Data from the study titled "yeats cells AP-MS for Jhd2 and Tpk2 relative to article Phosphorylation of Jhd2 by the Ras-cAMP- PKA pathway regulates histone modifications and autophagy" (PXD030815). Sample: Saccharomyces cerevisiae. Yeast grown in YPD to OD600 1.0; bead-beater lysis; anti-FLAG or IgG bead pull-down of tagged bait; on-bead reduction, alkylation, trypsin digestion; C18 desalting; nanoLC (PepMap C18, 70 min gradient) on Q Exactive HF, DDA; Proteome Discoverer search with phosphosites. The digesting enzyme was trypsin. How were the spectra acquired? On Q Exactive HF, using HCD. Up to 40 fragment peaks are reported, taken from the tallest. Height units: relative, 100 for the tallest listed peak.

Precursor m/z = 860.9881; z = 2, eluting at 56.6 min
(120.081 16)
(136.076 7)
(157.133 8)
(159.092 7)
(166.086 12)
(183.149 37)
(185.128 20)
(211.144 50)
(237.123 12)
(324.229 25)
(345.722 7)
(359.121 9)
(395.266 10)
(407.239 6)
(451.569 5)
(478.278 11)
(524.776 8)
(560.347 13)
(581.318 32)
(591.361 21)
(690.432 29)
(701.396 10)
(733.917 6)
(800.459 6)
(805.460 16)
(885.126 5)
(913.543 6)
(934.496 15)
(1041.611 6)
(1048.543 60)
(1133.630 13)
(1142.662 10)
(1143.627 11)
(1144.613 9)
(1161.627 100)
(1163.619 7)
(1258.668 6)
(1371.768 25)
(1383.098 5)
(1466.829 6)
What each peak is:
166.086  y1 +F
237.123  y2 +A
560.347  y5 +PII
407.239  b4
478.278  b5 +A
591.361  b6 +L
690.432  b7 +V
805.460  b8 +D
934.496  b9 +E
1048.543  b10 +N
524.776  b10++
1161.627  b11 +L
581.318  b11++
1258.668  b12 +P
1371.768  b13 +I
1143.627  b11-H2O
1144.613  b11-NH3
1466.829  b14-H2O
733.917  b14-H2O++
1133.630  a11
157.133  int LA-CO
183.149  int LP-CO
185.128  int LA
211.144  int LP
324.229  int LPI
359.121  int DEN
395.266  int PIIA
120.081  F immonium
Best hit: HGVLALVDENLPIIAF (confidence 0.99)
Modifications: none
Chemical formula: C81H129N19O22
Error: +3.3 ppm
Cleavages seen: 12 of 15
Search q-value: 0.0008
Source protein: Glutamine--fructose-6-phosphate aminotransferase [isomerizing] (GFA1, P14742)
Neutral mass: 1719.962 Da
Cleavage: one end was not made by the enzyme
Stretches of unproven order: H1-L4